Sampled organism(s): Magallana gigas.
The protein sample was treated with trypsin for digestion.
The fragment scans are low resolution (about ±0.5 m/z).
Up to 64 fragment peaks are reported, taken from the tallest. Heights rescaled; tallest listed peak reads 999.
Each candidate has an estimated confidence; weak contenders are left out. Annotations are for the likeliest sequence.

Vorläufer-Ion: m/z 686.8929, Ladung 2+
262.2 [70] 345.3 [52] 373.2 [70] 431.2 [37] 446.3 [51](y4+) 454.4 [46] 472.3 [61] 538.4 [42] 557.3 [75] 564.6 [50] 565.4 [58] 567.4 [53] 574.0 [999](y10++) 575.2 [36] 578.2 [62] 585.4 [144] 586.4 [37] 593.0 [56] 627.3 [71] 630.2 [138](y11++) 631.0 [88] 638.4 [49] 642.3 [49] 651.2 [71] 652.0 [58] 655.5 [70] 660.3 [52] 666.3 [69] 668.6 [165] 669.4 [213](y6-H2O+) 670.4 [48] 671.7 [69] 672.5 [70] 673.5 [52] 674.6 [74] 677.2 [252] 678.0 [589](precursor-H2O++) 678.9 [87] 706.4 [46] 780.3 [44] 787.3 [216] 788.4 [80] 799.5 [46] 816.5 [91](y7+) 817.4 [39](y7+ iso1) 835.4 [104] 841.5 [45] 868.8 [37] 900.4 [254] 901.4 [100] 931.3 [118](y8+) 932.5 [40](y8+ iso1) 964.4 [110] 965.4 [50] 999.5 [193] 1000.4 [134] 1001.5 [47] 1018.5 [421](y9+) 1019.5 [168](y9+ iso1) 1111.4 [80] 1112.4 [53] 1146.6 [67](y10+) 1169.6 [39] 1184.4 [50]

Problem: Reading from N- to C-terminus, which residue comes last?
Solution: The residue is arginine (R).

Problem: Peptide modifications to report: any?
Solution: None to report.

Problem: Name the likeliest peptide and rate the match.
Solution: LLKSDEIQSALR (confidence 99%)

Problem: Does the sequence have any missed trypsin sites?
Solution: The number of missed sites is 1: after K3.

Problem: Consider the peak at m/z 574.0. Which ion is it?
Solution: Assignment for m/z 574.0: y10++, i.e. the last 10 residues (KSDEIQSALR), charge 2+.

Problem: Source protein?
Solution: 60S ribosomal protein L4 (CGI_10006684, K1P8W6), residues 291 to 302 (shared; other genes: 5).

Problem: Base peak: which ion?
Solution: What appears at m/z 574.0 is y10++, namely the last 10 residues (KSDEIQSALR), charge 2+.